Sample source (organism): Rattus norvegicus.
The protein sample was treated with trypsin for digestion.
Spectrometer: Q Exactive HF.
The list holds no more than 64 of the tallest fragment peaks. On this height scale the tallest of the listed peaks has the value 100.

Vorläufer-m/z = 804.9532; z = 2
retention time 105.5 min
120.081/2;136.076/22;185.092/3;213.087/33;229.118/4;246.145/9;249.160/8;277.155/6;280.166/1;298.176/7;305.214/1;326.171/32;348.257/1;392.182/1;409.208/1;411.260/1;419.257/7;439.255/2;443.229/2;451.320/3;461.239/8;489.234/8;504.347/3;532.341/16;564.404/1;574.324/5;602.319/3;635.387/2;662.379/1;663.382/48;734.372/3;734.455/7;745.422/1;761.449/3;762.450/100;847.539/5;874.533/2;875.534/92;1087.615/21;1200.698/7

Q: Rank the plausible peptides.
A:
1) (+304.21)-NIMVIPDLYLN - 0.99

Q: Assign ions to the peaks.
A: 762.450 -> b4, 875.534 -> b5, 663.382 -> b3, 213.087 -> internal-PD, 326.171 -> internal-IPD, 136.076 -> imm(Y), 1087.615 -> b7, 532.341 -> b2, 246.145 -> y2, 249.160 -> internal-LY-CO, 489.234 -> internal-PDLY, 419.257 -> b1, 1200.698 -> b8, 734.455 -> a4, 277.155 -> internal-LY, 847.539 -> a5, 229.118 -> y2-NH3, 602.319 -> internal-PDLYL, 185.092 -> internal-PD-CO, 504.347 -> a2, 734.372 -> y6, 635.387 -> a3, 439.255 -> internal-IPDL, 392.182 -> y3-NH3, 305.214 -> whole tag, 409.208 -> y3, 745.422 -> b4-NH3

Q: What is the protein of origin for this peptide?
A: Glutamate dehydrogenase 1, mitochondrial (Glud1, P10860), residues 421 to 431.

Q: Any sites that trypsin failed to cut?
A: No missed cleavages.

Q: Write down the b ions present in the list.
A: b1, b2, b3, b4, b5, b7 and b8.

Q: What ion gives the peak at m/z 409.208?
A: m/z 409.208 is assigned as y3, that is, the last 3 residues (YLN), charge 1+.